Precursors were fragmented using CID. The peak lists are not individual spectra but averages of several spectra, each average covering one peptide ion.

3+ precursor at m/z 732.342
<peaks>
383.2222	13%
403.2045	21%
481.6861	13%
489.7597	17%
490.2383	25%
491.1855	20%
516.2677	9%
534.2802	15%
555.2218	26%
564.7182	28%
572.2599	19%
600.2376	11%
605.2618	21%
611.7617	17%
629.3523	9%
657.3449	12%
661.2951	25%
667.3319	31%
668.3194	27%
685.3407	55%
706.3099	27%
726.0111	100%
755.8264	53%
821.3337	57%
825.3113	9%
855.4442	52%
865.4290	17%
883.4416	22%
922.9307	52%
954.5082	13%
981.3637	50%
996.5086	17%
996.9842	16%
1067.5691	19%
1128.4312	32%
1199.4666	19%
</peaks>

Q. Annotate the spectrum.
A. y3 at 403.20; y4 at 490.24; y5 at 605.26; y6 at 706.31; y7 at 821.33; y8 at 981.36; y8++ at 491.19; y9 at 1128.43; y9++ at 564.72; y10 at 1199.47; y10++ at 600.24; y13++ at 755.83; b6 at 572.26; b7 at 685.34; b9 at 883.44; b11 at 1067.57; b7-H2O at 667.33; b7-NH3 at 668.32; b9-H2O at 865.43; a7 at 657.34; a9 at 855.44; int. PTIA at 383.22

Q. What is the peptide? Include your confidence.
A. ESALGNIPTIAFC[Carbamidomethyl]DTDSPMR, probability 0.99

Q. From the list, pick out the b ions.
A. b6, b7, b9 and b11.

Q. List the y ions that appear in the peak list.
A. y3, y4, y5, y6, y7, y8, y9, y10 and y13.